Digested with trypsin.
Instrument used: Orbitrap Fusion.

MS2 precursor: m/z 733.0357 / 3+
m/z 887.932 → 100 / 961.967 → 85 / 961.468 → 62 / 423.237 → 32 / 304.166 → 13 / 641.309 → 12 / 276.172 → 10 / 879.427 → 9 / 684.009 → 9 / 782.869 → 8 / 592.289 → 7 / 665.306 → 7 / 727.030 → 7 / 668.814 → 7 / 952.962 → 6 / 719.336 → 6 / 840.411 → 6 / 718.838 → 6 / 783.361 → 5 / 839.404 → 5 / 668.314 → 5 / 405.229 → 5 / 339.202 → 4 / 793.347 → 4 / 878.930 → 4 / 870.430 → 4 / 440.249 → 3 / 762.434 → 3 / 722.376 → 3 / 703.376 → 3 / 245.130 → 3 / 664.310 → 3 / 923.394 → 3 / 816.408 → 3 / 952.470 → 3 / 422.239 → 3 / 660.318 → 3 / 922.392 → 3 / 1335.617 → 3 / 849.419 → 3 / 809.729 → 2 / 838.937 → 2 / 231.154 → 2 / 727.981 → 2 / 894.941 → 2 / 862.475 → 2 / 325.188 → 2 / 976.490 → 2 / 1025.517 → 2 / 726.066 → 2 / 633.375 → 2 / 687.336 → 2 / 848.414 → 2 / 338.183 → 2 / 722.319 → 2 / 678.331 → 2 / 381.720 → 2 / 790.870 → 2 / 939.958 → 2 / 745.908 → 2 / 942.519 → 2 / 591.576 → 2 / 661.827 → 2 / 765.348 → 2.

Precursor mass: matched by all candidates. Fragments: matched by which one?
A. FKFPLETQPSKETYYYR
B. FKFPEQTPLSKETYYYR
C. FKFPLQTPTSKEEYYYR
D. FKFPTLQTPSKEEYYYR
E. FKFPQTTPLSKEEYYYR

Option C, FKFPLQTPTSKEEYYYR.

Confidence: almost certain
Ion assignments: int. FP = 245.13; b2 = 276.17; y2 = 338.18; int. PLQ = 339.20; b3-H2O = 405.23; b3 = 423.24; int. PLQT = 440.25; y14^3+ = 592.29; b5 = 633.38; y4 = 664.31; y10^2+ = 668.31; y10^2+ 13C = 668.81; y16^3+ = 684.01; y11^2+ = 718.84; y11^2+ 13C = 719.34; parent-H2O^3+ = 727.03; y12^2+ = 782.87; y5 = 793.35; y13^2+ = 839.40; b14-NH3^2+ = 840.41; b7 = 862.48; y14-H2O^2+ = 878.93; y14-NH3^2+ = 879.43; y14^2+ = 887.93; y6 = 922.39; b8-NH3 = 942.52; y15-H2O^2+ = 952.47; y15-NH3^2+ = 952.96; y15^2+ = 961.47; y15^2+ 13C = 961.97; y16^2+ = 1025.52; y10 = 1335.62